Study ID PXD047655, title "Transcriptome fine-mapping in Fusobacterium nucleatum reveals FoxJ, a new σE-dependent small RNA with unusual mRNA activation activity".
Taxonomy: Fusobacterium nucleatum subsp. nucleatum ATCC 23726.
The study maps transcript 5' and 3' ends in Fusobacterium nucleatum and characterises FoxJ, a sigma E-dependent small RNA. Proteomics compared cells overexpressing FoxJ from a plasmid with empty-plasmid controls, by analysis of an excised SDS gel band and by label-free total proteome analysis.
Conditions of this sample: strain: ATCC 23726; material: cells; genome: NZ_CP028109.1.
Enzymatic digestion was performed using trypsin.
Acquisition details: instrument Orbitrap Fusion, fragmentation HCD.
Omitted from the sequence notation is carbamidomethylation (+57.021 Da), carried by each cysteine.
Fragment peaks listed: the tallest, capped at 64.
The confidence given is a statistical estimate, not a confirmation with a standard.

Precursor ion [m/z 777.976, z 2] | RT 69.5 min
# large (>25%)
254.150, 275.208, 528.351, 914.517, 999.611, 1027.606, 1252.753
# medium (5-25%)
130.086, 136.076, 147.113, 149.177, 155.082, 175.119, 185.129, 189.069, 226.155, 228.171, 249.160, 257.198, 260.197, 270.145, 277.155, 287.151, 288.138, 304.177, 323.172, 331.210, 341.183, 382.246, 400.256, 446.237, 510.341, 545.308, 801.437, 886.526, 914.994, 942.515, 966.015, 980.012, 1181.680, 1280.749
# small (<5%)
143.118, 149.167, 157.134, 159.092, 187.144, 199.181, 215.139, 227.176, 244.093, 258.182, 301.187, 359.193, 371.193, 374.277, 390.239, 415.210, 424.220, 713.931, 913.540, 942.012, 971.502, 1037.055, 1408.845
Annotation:
- a10, 999.611
- b10, 1027.606
- y5, 528.351
- b9, 914.517
- a13, 1252.753
- int PGV, 254.150
- y2, 275.208
- int PGVK, 382.246
- a9, 886.526
- y1, 147.113
- b8, 801.437
- int PG, 155.082
- b13, 1280.749
- b12, 1181.680
- y1-NH3, 130.086
- int VK, 228.171
- b2-NH3, 287.151
- int LA, 185.129
- y2-H2O, 257.198
- b2, 304.177
- y3, 374.277
- b14, 1408.845
- int LI, 227.176
- y2-NH3, 258.182
- b3-NH3, 415.210
- int LA-CO, 157.134
- int LI-CO, 199.181
Rank 1: FRQLAGAGLIPGVKK, 99%
Mods: none; Chemical formula: C72H123N21O17; Theoretical neutral mass: 1553.9406 Da; Bonds covered: 7 of 14; Organism: Fusobacterium nucleatum; Precursor neutral mass: 1553.937 Da; Residues whose order the peaks leave open: F1-R2, Q3-G8, P11-G12